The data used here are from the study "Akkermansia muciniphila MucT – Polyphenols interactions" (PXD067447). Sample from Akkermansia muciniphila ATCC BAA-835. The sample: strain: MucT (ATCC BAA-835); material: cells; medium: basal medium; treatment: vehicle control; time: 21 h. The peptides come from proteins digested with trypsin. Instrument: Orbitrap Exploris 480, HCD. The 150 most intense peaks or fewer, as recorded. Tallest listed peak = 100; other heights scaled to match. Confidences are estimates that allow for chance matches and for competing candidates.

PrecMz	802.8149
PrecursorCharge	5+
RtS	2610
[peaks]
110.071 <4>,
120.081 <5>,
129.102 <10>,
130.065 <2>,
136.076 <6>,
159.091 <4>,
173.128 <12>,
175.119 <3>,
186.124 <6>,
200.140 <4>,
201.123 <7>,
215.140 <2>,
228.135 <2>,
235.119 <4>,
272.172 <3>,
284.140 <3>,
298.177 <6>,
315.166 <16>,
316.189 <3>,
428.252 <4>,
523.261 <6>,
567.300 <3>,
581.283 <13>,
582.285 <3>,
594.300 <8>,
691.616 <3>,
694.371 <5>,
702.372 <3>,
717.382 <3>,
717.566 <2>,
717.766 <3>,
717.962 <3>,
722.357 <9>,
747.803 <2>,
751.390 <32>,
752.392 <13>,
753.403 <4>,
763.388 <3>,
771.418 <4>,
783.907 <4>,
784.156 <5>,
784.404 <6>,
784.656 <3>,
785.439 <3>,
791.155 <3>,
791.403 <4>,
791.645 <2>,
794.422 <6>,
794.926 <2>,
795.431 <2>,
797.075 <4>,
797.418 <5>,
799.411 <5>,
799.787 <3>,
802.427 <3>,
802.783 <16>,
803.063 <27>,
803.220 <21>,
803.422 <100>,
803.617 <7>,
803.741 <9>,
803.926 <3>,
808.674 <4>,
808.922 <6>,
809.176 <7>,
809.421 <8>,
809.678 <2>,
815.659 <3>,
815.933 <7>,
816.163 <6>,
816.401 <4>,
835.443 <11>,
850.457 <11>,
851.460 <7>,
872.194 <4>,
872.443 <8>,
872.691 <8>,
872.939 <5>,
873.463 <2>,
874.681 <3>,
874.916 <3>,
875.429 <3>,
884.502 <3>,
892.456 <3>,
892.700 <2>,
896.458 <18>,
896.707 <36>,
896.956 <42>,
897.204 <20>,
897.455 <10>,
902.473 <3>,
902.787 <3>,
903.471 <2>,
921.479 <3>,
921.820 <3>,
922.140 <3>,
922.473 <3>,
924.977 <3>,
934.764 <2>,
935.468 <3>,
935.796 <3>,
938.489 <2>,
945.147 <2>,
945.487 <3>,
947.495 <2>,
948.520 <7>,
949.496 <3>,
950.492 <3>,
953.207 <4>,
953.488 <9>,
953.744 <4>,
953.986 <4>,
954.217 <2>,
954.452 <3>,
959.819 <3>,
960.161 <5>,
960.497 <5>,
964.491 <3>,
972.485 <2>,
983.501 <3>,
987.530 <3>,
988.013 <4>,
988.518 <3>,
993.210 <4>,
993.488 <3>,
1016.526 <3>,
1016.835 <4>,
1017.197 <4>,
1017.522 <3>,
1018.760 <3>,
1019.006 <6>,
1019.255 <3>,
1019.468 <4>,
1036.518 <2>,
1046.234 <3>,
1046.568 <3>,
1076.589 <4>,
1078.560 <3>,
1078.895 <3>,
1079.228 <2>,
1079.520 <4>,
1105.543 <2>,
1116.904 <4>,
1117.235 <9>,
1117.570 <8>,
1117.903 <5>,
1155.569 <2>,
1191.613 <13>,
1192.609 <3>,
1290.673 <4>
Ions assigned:
175.119  y1+
581.283  y4+
694.371  y5+
751.390  y6+
850.457  y7+
1036.518  y8+
567.300  y9++
902.473  y22+++
921.479  y23+++
964.491  y24+++
1016.526  y26+++
1078.560  y27+++
1116.904  y28+++
201.123  b2+
315.166  b3+
428.252  b4+
922.140  b24+++
959.819  b25+++
173.128  a2+
799.411  parent-NH3^5
228.135  int. GIG
110.071  H immonium
120.081  F immonium
136.076  Y immonium
159.091  W immonium
582.285  y4+ 13C
752.392  y6+ 13C
851.460  y7+ 13C
921.820  y23+++ 13C
922.473  b24+++ 13C
960.161  b25+++ 13C
960.497  b25+++ 13C2
1078.895  y27+++ 13C
1079.228  y27+++ 13C2
1117.235  y28+++ 13C
1117.570  y28+++ 13C2
1117.903  y28+++ 13C3
Top hit: SLNLPHDWGVEGPFRMEIENRTGKLPWVGIGWYR [0.99]
PTMs: none | Molecular formula: C185H273N51O48S | Calculated mass: 4009.0210 Da | Precursor mass error: +4.3 ppm | Intensity explained: 24% | Cleavages seen: 17 of 33 | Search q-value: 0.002 | Organism: Akkermansia muciniphila | Neutral mass: 4009.038 Da | Residues the ladder does not order: S1-L2, P5-H6, G9-V10, P13-K24, G31-Y33